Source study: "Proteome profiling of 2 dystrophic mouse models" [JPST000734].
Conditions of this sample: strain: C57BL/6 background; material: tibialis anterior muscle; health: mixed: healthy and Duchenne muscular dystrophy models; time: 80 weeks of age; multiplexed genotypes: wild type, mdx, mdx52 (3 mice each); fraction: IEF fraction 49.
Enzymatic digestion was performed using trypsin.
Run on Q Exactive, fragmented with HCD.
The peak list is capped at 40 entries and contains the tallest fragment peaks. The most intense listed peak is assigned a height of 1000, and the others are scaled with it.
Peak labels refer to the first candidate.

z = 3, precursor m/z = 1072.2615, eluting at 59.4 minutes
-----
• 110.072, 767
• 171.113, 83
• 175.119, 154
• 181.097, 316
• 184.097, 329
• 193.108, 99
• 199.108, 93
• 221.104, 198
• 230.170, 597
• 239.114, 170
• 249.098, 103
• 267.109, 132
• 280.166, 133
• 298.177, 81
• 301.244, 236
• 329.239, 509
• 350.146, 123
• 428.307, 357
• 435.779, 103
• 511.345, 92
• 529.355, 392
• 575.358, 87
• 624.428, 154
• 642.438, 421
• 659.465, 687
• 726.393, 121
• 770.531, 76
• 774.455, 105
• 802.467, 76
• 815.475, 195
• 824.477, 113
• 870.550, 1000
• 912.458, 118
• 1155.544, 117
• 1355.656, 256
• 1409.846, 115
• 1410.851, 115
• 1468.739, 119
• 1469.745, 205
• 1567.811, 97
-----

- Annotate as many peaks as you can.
  175.119 is y1 +R, 726.393 is y5, 912.458 is y7 +GE, 1155.544 is y9 +NE, 1355.656 is y11 +SL, 1468.739 is y12 +I, 1567.811 is y13 +V, 329.239 is b1 +(+229.16)-V, 428.307 is b2 +V, 529.355 is b3 +T, 642.438 is b4 +L, 870.550 is b5 +K(+100.02), 435.779 is b5²⁺, 1409.846 is b10, 824.477 is b12²⁺ +HT, 511.345 is b3-H2O, 624.428 is b4-H2O, 575.358 is b8-H2O²⁺, 815.475 is b12-H2O²⁺, 301.244 is a1, 171.113 is int(PT-CO), 181.097 is int(PT-H2O), 199.108 is int(PT), 221.104 is int(HT-H2O), 239.114 is int(HT), 249.098 is int(EH-H2O), 267.109 is int(EH), 280.166 is int(PTV-H2O), 298.177 is int(PTV), 110.072 is Imm-H, 230.170 is tag ion, 1410.851 is b10 M+1, 1469.745 is y12 M+1

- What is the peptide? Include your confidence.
  (+229.16)-VVTLK(+100.02)PTVLEHTVISLNEGEQYLFR
Certainty: 90%

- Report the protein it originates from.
  Titin (Ttn, A2ASS6), residues 31473 to 31497.

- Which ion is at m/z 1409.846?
  Peak at m/z 1409.846, assigned b10: the first 10 residues (VVTLKPTVLE), charge 1+.

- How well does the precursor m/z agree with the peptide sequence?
  Calculation gives m/z 1072.2569, hence an error of +4.3 ppm.